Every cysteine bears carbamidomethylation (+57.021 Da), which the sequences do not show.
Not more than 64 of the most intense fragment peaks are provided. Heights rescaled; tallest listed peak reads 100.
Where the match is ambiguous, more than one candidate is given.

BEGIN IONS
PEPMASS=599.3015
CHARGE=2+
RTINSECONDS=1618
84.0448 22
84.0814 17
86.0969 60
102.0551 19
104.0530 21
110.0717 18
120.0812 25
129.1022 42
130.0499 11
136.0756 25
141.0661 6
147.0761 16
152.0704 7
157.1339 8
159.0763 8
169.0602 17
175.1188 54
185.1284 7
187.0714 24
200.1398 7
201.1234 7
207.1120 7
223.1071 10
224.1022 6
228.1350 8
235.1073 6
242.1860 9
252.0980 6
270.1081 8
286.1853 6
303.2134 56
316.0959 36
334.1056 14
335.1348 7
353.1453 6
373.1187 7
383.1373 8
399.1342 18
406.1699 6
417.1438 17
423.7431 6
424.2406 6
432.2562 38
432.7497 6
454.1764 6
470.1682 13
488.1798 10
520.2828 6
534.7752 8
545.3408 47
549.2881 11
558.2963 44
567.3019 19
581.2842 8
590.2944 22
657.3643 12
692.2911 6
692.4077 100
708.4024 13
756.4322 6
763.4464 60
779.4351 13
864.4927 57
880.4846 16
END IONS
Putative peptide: EGM[Oxidation]TAFLEKR
Reliability: firm, 99%
Modifications: oxidation on M3; Chemical formula: C51H84N14O17S; Mass error: +2.1 ppm; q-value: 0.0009; Neutral mass: 1196.588 Da
What each peak is:
y1 175.1188
y2 303.2134
y3 432.2562
y4 545.3408
y5 692.4077
y6 763.4464
y7 864.4927
y7²⁺ 432.7497
y9²⁺ 534.7752
b2 187.0714
b3 334.1056
y2-NH3 286.1853
y7-H2O²⁺ 423.7431
y7-NH3²⁺ 424.2406
b2-H2O 169.0602
b3-CH4SO 270.1081
b3-H2O 316.0959
b4-H2O 417.1438
b5-H2O 488.1798
a1 102.0551
a2 159.0763
parent-CH4SO²⁺ 567.3019
parent-H2O²⁺ 590.2944
imm. E-H2O 84.0448
imm. K-NH3 84.0814
imm. L/I 86.0969
imm. M 104.0530
imm. F 120.0812

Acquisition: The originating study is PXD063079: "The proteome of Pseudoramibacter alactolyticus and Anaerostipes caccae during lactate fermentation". Organisms in this study: Anaerostipes caccae and Pseudoramibacter alactolyticus. The sample: material: cells; time: mid-exponential phase. Enzyme: trypsin. Tandem mass spectra were obtained on Q Exactive by means of HCD fragmentation.